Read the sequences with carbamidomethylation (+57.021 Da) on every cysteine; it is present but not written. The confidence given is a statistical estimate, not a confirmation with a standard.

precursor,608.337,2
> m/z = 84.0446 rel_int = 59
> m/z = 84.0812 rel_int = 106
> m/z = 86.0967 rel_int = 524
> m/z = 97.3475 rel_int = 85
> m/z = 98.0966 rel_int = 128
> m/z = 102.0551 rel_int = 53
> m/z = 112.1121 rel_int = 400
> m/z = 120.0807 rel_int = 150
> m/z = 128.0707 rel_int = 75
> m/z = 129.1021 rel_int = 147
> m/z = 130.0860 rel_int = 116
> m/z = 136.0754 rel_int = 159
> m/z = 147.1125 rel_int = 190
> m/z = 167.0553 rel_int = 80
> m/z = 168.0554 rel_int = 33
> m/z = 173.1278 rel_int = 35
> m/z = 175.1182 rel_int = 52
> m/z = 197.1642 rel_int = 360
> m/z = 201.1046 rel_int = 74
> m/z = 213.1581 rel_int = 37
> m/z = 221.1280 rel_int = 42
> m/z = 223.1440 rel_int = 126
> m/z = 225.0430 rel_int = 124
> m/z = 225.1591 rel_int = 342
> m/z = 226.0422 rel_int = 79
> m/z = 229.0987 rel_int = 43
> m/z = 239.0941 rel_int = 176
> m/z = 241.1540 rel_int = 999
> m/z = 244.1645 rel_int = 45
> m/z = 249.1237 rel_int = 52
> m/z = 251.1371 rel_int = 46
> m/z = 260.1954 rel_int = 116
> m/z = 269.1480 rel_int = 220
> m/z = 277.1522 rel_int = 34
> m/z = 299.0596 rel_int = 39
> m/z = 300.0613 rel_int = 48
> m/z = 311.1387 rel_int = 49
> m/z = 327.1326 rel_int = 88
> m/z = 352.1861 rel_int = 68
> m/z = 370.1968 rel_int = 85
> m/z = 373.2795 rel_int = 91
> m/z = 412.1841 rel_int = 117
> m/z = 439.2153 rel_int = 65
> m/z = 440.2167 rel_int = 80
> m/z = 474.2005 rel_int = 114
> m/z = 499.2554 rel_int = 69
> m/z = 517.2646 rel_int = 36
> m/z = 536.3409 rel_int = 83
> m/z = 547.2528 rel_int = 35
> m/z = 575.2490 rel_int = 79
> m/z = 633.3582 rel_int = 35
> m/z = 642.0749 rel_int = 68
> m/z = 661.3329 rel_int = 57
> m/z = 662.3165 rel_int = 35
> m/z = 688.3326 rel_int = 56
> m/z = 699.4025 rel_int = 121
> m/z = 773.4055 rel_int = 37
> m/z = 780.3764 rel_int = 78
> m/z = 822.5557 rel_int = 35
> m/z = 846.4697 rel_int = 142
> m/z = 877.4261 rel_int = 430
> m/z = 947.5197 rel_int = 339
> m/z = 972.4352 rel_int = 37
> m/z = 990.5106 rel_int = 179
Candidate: (+26)-ELTFYYLIK [70%]
Measured neutral mass: 1214.659 Da
Fragment assignments: 241.1540 a(2) | 86.0967 imm L/I | 947.5197 y(7) | 269.1480 b(2) | 147.1125 y(1) | 136.0754 imm Y | 120.0807 imm F | 129.1021 y(1)-H2O | 846.4697 y(6) | 699.4025 y(5) | 412.1841 int TFY | 260.1954 y(2) | 130.0860 y(1)-NH3 | 474.2005 int FYY | 84.0812 imm K-NH3 | 373.2795 y(3) | 327.1326 int YY | 370.1968 b(3) | 536.3409 y(4) | 440.2167 int YYL | 575.2490 int TFYY | 128.0707 a(1) | 499.2554 b(4)-H2O | 352.1861 b(3)-H2O | 84.0446 imm E-H2O | 102.0551 imm E | 249.1237 int TF | 311.1387 int FY | 251.1371 b(2)-H2O | 221.1280 int TF-CO | 517.2646 b(4) | 662.3165 b(5)-H2O | 277.1522 int YL

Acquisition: In terms of species, the sample is from Canis lupus lupus. The study tests whether an injectable silk fibroin hydrogel containing magnetic nanohydroxyapatite and/or osteogenic growth peptide promotes osteogenic differentiation of canine periodontal ligament stem cells. Proteomics of cells cultured with the different hydrogel formulations was used to identify the signalling pathways involved. Proteins extracted in urea/TEAB with protease inhibitor (EasyPep kit), reduced with TCEP, alkylated with iodoacetamide, digested 3 h, cleaned up, dried and resuspended in 0.1% formic acid; analysed on a Q Exactive. Conditions of this sample: material: periodontal ligament stem cells. The protease used was trypsin. The data come from Q Exactive.